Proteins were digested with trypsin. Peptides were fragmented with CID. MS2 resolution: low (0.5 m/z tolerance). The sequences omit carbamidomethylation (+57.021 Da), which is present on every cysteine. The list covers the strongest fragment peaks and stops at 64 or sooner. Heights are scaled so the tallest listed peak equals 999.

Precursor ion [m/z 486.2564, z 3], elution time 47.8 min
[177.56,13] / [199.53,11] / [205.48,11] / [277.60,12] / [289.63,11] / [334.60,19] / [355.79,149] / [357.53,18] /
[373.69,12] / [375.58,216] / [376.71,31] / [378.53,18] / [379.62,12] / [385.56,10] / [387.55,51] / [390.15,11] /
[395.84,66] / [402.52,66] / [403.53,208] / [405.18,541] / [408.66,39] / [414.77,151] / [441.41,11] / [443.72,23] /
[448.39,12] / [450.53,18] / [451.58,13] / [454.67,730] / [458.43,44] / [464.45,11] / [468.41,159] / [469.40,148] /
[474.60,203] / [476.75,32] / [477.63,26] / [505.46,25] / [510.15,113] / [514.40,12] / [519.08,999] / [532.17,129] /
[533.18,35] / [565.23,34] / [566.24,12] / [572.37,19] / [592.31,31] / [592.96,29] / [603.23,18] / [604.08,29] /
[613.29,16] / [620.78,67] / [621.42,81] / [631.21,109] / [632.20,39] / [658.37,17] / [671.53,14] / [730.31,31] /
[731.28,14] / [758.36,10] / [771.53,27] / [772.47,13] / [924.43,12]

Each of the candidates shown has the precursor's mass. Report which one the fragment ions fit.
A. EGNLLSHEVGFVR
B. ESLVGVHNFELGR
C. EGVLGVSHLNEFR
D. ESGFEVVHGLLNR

Choose D, ESGFEVVHGLLNR. How many b and y ions does each candidate match? 3 for A, 5 for B, 4 for C and 8 for D.

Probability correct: 99%
Peak identities: 405.18 y(7)++, 454.67 y(8)++, 519.08 y(9)++, 592.31 y(10)++, 620.78 y(11)++, 532.17 b(5)-H2O, 631.21 b(6)-H2O, 730.31 b(7)-H2O, 510.15 y(9)-H2O++ or y(9)-NH3++, 533.18 b(5)-H2O isotope, 632.20 b(6)-H2O isotope, 731.28 b(7)-H2O isotope